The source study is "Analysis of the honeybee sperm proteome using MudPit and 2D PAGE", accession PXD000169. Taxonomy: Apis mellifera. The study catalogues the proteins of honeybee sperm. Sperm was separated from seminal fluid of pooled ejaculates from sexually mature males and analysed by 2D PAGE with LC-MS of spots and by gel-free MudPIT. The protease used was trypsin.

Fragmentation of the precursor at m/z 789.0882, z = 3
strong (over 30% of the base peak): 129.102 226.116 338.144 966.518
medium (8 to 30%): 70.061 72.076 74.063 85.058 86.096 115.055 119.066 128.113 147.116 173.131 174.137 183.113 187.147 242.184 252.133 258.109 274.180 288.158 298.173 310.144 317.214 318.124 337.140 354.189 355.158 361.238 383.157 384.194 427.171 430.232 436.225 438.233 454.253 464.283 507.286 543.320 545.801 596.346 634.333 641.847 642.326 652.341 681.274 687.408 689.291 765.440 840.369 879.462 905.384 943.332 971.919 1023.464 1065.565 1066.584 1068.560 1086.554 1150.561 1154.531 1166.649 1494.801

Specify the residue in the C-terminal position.
K = lysine.

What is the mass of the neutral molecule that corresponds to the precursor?
The expression (m/z − 1.00728) × 3 evaluates to 2364.243 Da.

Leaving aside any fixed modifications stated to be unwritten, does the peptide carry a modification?
No, none.

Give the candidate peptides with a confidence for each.
LKPQEFQGGTITVSNLGMFGIK
Certainty: high, 99%
Other candidates: nothing close

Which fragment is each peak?
86.096: imm. L/I, 129.102: y1-H2O, 147.116: y1, 242.184: b2, 288.158: internal-TVS, 298.173: y5++, 317.214: y3, 355.158: internal-PQE, 436.225: b7++, 464.283: y4, 596.346: b5, 641.847: b12-H2O++, 642.326: b12-NH3++, 652.341: y6, 765.440: y7, 879.462: y8, 966.518: y9, 1065.565: y10, 1066.584: y10 iso1, 1068.560: b10-H2O, 1086.554: b10, 1166.649: y11, 1494.801: y15

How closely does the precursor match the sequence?
Calculated m/z: 789.0910; error: -3.5 ppm.